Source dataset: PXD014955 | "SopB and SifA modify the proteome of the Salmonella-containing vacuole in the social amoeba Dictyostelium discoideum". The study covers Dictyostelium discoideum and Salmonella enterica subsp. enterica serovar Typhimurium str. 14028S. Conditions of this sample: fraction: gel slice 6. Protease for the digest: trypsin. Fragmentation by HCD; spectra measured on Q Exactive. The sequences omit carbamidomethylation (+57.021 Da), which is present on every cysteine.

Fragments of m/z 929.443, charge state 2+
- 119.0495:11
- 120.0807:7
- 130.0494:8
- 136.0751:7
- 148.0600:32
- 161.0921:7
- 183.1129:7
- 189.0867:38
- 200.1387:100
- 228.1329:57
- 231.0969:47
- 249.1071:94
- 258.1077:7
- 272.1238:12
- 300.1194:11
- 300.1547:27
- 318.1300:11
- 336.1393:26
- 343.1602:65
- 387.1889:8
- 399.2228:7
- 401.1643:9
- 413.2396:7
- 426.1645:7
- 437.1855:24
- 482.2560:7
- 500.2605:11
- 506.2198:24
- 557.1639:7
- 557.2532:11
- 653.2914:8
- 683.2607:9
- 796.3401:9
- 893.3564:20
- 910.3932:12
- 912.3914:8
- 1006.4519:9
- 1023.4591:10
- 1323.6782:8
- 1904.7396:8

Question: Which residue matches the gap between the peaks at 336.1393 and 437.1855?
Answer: A gap of 101.0462 fits threonine (T), residue mass 101.0477.

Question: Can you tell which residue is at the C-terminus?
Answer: Glutamine, symbol Q.

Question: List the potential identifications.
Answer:
* NIDYFADAILDAVTSTQ[Deamidated], probability 0.99

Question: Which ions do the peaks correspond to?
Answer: imm(F) at 120.0807 | y(1)-H2O at 130.0494 | imm(Y) at 136.0751 | y(1) at 148.0600 | int TS-CO at 161.0921 | int TS at 189.0867 | a(2) at 200.1387 | b(2) at 228.1329 | y(2)-H2O at 231.0969 | y(2) at 249.1071 | int ADA at 258.1077 | int DAI at 300.1547 | y(3)-H2O at 318.1300 | y(3) at 336.1393 | b(3) at 343.1602 | int DAVT at 387.1889 | int LDAV at 399.2228 | int DAIL at 413.2396 | int DYF at 426.1645 | y(4) at 437.1855 | b(4) at 506.2198 | b(5) at 653.2914 | b(8)-NH3 at 893.3564 | b(8) at 910.3932 | b(9)-NH3 at 1006.4519

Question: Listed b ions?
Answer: b2, b3, b4, b5 and b8.